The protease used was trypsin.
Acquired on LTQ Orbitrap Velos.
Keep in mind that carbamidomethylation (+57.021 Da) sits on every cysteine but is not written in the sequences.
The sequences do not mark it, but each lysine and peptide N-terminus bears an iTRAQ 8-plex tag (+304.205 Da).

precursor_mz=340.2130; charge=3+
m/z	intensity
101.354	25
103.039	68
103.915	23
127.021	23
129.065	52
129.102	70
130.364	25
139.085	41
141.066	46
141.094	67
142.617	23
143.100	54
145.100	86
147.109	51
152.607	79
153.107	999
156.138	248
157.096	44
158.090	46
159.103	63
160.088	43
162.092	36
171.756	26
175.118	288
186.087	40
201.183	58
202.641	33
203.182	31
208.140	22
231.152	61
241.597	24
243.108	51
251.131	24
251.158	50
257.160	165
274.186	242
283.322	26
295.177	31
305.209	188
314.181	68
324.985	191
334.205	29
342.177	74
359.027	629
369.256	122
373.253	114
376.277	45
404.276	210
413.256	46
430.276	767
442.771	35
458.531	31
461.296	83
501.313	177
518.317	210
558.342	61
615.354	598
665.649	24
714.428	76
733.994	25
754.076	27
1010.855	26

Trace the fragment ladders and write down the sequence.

Precursor at m/z 340.2130 and 3+, hence neutral mass 1017.617 Da.

From a start of water plus a proton (19.018), the y ions read from the C-terminal end:
y1 175.118: +156.100 = R
y2 274.186: +99.068 = V
y3 373.253: +99.067 = V
y4 430.276: +57.023 = G
y5 501.313: +71.037 = A
y6 558.342: +57.029 = G
y7 615.354: +57.012 = G
Step from the final y ion to the whole peptide (MH+): 403.27 = V with the terminal +304.21

Reading the b ions from the N-terminus, with a proton (1.007) as the start:
b1 404.276: +403.269 = V with the terminal +304.21
b2 461.296: +57.020 = G
b3 518.317: +57.021 = G

The match is VGGAGVVR (calculated mass 1017.624 Da).

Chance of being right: 0.99
Marked peaks: 175.118 is y(1); 274.186 is y(2); 373.253 is y(3); 430.276 is y(4); 501.313 is y(5); 251.158 is y(5)²⁺; 558.342 is y(6); 615.354 is y(7); 404.276 is b(1); 461.296 is b(2); 518.317 is b(3); 158.090 is y(1)-NH3; 257.160 is y(2)-NH3; 413.256 is y(4)-NH3; 376.277 is a(1); 334.205 is precursor-H2O³⁺; 129.065 is internal GA; 129.102 is internal GV-CO; 157.096 is internal GV; 186.087 is internal GGA; 243.108 is internal GGAG; 305.209 is tag ion